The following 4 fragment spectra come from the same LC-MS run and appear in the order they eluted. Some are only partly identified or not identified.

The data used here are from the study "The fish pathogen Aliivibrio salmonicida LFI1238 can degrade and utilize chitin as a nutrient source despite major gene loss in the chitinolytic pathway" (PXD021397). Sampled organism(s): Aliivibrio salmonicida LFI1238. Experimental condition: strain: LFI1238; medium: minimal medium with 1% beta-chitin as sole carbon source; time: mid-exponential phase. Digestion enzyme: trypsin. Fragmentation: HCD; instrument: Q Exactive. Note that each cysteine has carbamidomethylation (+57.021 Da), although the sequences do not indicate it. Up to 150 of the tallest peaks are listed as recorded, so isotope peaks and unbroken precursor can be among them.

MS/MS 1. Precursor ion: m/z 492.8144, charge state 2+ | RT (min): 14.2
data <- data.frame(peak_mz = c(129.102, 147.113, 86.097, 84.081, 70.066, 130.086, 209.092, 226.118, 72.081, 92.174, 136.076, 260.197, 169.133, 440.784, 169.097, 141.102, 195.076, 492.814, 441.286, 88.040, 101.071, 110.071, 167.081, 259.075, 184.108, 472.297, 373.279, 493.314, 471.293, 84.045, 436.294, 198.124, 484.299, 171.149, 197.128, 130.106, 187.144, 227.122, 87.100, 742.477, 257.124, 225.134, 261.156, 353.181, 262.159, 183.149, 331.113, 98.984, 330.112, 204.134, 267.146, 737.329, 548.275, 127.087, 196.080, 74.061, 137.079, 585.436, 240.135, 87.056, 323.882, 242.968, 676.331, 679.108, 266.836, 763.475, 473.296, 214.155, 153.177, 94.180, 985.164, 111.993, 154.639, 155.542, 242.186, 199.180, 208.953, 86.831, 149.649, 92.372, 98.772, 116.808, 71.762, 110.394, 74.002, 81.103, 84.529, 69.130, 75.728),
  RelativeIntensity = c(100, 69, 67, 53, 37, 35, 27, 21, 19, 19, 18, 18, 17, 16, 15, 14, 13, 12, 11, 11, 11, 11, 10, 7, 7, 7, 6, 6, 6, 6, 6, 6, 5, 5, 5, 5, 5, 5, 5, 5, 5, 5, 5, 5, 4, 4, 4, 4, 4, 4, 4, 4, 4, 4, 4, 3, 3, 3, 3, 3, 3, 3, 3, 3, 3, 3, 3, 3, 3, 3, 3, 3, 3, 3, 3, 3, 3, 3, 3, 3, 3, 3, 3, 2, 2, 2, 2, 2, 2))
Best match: NKQQILLK
ID confidence: 60%
Labelled peaks: 129.102 (y1-H2O) | 147.113 (y1) | 86.097 (immonium L/I) | 84.081 (immonium K-NH3) | 130.086 (y1-NH3) | 226.118 (b2-NH3) | 260.197 (y2) | 492.814 (precursor(2+)) | 101.071 (immonium Q) | 373.279 (y3) | 493.314 (precursor(2+) isotope) | 84.045 (immonium Q-NH3) | 484.299 (precursor-NH3(2+)) | 130.106 (y1-H2O isotope) | 227.122 (b2-NH3 isotope) | 87.100 (immonium L/I isotope) | 742.477 (y6) | 225.134 (b2-H2O) | 87.056 (a1) | 242.186 (y2-H2O)

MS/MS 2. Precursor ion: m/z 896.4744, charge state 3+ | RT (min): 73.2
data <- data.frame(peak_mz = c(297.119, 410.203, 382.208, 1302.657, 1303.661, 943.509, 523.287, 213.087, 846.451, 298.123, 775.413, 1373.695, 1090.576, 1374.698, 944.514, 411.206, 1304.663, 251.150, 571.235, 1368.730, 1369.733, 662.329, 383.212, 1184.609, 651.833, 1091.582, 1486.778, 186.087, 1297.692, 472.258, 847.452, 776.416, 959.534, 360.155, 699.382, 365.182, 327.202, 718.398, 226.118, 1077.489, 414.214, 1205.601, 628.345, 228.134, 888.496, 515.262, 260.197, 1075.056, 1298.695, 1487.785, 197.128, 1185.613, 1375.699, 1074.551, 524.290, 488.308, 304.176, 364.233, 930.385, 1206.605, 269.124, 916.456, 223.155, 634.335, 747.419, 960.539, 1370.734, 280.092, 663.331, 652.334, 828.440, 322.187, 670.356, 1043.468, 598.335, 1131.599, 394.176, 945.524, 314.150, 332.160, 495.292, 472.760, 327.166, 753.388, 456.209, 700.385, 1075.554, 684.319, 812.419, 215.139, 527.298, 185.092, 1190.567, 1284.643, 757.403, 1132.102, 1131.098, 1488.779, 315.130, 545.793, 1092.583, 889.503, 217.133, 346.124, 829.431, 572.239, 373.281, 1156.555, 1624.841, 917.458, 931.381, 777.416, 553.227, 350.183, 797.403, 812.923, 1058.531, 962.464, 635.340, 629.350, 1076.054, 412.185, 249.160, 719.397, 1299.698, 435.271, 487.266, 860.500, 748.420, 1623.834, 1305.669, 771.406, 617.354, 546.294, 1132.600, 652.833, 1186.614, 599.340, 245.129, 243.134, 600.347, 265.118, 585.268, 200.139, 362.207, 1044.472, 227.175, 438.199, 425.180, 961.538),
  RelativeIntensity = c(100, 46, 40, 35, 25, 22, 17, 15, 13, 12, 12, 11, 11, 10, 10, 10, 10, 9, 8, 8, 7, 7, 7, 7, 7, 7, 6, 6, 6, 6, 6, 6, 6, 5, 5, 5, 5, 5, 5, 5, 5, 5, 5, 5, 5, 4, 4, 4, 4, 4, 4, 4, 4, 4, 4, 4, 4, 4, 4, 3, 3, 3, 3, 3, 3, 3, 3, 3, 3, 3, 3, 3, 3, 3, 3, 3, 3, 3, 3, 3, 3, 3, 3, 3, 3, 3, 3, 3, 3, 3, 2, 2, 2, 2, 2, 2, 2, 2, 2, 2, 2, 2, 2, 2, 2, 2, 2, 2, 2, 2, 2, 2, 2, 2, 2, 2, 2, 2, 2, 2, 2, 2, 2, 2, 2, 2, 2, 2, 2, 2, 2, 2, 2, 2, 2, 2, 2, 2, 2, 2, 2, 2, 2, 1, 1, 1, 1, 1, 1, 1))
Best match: none found

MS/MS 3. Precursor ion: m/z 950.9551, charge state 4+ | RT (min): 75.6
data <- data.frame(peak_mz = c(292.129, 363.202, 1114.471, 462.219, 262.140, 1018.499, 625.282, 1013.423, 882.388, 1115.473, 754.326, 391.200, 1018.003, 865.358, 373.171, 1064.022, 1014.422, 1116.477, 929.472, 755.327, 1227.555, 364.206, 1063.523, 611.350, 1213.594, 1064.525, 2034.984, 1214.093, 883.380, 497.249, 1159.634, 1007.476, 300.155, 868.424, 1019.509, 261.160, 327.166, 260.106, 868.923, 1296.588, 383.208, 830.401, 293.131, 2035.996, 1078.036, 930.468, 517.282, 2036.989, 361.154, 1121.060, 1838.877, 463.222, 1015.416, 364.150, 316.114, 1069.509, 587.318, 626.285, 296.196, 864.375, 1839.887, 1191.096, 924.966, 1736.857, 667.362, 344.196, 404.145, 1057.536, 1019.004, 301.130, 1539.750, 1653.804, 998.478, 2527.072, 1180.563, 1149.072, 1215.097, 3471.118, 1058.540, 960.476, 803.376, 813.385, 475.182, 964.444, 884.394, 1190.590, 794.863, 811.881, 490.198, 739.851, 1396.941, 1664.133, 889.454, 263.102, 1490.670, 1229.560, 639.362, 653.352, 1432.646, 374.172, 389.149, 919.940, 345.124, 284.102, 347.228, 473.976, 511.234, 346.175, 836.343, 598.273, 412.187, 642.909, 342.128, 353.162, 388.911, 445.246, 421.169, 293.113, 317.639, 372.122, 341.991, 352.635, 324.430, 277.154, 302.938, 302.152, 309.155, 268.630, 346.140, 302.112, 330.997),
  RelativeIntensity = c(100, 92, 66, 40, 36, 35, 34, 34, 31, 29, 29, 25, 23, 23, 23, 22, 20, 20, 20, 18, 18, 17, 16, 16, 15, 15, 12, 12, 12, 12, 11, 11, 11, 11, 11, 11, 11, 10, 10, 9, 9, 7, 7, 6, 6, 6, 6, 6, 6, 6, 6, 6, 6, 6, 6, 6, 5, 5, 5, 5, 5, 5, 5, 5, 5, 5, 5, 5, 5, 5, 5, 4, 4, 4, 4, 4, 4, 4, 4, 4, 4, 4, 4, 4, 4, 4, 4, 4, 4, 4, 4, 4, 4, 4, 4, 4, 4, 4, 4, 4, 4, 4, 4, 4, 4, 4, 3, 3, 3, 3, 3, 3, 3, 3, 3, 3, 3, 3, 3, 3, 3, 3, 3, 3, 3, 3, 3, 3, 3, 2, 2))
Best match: not identified

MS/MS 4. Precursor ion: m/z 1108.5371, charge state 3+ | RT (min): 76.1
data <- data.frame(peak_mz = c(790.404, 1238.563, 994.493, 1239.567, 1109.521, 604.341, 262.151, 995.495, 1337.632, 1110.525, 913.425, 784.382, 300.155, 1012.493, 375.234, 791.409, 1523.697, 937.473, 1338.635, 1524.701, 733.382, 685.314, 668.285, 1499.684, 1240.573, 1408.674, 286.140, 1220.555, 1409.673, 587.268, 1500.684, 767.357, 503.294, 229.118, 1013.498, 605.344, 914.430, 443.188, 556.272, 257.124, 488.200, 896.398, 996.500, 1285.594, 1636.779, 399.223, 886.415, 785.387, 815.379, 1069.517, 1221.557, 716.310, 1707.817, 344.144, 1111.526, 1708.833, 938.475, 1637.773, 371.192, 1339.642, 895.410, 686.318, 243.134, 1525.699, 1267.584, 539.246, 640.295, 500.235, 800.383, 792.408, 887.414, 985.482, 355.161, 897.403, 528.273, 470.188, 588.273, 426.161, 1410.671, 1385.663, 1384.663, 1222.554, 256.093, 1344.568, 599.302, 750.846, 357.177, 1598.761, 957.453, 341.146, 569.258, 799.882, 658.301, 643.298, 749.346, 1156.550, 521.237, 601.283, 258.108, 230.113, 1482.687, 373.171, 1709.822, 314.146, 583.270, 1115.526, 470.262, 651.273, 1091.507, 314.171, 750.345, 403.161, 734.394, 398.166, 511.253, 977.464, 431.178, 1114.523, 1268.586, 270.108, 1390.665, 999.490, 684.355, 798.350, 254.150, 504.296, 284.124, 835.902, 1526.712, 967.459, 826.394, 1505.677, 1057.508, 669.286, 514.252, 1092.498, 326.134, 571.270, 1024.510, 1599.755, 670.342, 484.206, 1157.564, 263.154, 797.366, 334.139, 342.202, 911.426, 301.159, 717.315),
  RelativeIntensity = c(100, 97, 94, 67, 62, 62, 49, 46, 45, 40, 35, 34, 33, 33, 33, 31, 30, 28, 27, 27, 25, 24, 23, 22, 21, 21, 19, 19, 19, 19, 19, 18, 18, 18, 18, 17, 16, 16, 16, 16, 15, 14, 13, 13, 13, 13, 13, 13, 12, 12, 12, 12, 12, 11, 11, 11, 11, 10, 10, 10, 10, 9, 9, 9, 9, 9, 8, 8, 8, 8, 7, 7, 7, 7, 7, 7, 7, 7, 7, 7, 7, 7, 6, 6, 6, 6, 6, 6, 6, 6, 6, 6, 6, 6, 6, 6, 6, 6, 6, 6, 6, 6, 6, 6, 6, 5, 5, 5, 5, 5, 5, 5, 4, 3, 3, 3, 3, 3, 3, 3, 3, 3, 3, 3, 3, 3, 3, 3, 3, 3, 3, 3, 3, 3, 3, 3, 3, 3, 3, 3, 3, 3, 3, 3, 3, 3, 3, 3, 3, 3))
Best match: no peptide assigned